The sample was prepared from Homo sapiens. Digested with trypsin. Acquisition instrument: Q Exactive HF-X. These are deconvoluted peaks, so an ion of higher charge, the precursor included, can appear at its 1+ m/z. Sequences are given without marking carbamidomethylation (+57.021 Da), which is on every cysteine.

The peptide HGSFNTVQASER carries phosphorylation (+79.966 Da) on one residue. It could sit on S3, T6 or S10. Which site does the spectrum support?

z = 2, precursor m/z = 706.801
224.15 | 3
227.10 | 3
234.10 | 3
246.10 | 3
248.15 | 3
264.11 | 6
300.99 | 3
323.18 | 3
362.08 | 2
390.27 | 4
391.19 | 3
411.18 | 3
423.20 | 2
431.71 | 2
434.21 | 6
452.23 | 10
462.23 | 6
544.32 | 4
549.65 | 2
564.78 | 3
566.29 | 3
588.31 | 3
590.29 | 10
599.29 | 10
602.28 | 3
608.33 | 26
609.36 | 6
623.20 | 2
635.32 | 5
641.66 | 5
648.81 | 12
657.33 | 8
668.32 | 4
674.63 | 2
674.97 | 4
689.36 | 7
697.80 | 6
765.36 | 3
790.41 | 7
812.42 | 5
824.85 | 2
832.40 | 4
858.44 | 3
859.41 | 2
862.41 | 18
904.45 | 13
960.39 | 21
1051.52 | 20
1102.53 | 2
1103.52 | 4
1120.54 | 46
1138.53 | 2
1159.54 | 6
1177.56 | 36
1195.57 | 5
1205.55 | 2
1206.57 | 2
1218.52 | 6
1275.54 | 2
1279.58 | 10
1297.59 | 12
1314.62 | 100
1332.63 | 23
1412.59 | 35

S3 carries the modification: HGS[+79.9663]FNTVQASER. The assignment to S3 agrees with y7 at 790.41, y8 at 904.45 and y9 at 1051.52, while the assignment to T6 does not. With the modification on S3 there is a fit to y5 at 590.29, y8 at 904.45 and y9 at 1051.52; with it on S10 there is not.

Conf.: 0.99
Fragment annotation: y10-H3PO4 = 1120.54; y11-H3PO4 = 1177.56; prec = 1412.59; y9 = 1051.52; y8 = 904.45; y5 = 590.29; y6 = 689.36; y7 = 790.41; b3-H3PO4 = 264.11; y10 = 1218.52; y4 = 462.23; prec-H2O^2 = 697.80; b4-H3PO4 = 411.18; y3 = 391.19; b5 = 623.20; y11 = 1275.54; b3 = 362.08